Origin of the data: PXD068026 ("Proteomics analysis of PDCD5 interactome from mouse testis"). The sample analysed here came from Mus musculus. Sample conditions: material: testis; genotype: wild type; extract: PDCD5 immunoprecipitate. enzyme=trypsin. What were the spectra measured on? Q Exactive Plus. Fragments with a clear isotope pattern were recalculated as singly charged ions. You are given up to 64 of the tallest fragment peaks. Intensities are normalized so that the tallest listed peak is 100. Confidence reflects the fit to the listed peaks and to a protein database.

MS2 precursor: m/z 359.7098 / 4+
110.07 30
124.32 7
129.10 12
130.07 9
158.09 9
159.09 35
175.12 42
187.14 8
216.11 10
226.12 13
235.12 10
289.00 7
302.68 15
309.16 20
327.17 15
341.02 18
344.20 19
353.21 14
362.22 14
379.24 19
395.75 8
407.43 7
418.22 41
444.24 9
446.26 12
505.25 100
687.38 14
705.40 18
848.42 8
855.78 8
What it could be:
1. KIHPQTIISGWR (prob. 0.99)
Formula: C66H106N20O16
Monoisotopic mass: 1434.8096 Da
Error: +0.4 ppm
Explained intensity: 75%
Bond coverage: 6 of 11
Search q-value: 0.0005
Source protein: T-complex protein 1 subunit beta (Cct2, P80314)
Precursor neutral mass: 1434.810 Da
Stretches of unproven order: K1-H3, P4-Q5, G10-W11
Interpreted peaks:
175.12,y1
418.22,y3
505.25,y4
379.24,b3
302.68,b5 2+
705.40,b6
353.21,b6 2+
158.09,y1-NH3
362.22,b3-NH3
344.20,b6-H2O 2+
226.12,internal PQ
235.12,internal HP
309.16,internal PQT-H2O
327.17,internal PQT
110.07,immonium H
159.09,immonium W